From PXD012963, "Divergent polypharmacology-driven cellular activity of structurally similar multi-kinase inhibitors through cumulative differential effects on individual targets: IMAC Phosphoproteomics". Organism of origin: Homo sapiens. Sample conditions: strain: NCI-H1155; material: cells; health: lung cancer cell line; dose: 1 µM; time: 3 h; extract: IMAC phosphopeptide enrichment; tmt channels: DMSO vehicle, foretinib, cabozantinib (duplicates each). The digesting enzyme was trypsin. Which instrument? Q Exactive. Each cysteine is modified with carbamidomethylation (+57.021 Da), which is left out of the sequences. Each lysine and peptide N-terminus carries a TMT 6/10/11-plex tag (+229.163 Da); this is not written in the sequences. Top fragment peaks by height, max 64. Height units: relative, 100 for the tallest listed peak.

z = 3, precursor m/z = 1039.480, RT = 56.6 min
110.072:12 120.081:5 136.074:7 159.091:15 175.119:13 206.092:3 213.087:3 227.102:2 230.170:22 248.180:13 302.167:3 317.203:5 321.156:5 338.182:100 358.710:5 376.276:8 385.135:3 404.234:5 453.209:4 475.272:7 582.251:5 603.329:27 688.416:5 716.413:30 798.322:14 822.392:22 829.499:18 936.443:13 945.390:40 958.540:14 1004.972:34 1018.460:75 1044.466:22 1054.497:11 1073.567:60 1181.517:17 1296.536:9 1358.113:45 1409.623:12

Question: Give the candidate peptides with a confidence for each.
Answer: SSAQLLEDWGM[Oxidation]EDIDHVFSEEDYR, 98%

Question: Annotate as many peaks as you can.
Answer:
  175.119 y1
  338.182 y2
  453.209 y3
  582.251 y4
  798.322 y6
  945.390 y7
  1044.466 y8
  1181.517 y9
  1296.536 y10
  1409.623 y11
  317.203 b1
  404.234 b2
  475.272 b3
  603.329 b4
  716.413 b5
  829.499 b6
  958.540 b7
  1073.567 b8
  321.156 y2-NH3
  688.416 a5
  110.072 Imm-H
  120.081 Imm-F
  136.074 Imm-Y
  159.091 Imm-W
  230.170 tag ion

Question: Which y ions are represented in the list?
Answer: y1, y2, y3, y4, y6, y7, y8, y9, y10 and y11.

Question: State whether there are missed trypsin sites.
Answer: No, none.

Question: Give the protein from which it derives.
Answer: Chromodomain-helicase-DNA-binding protein 4 (CHD4, Q14839), residues 150 to 173.